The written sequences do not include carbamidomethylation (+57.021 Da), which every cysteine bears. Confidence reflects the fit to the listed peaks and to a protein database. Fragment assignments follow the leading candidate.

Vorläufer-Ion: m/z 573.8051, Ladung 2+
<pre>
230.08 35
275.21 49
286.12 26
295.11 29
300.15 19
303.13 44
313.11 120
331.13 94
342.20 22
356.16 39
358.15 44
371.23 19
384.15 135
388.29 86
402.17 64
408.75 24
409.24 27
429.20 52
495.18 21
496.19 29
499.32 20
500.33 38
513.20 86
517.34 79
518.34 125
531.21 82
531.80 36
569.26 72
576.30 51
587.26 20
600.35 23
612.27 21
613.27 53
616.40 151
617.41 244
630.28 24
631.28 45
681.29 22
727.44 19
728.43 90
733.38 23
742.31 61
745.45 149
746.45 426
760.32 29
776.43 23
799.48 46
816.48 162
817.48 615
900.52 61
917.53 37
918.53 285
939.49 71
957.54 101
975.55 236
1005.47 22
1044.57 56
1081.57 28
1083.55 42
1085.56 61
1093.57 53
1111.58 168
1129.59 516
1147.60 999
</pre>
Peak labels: 275.21 = y2+, 388.29 = y3+, 517.34 = y4+, 616.40 = y5+, 745.45 = y6+, 816.48 = y7+, 408.75 = y7++, 917.53 = y8+, 230.08 = b3+, 331.13 = b4+, 402.17 = b5+, 531.21 = b6+, 630.28 = b7+, 499.32 = y4-H2O+, 727.44 = y6-H2O+, 1044.57 = y10-NH3+, 313.11 = b4-H2O+, 384.15 = b5-H2O+, 513.20 = b6-H2O+, 612.27 = b7-H2O+, 303.13 = a4+, 300.15 = int. AEV, 429.20 = int. AEVE
Matches:
1. [+27.9949]-GSGTAEVELKK (confidence 0.70)
2. GS[+27.9949]GTAEVELKK (confidence 0.10)
3. other (confidence 0.20)

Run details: Origin (species): Mus musculus. The proteins underwent trypsin digestion. Instrument used: timsTOF Pro.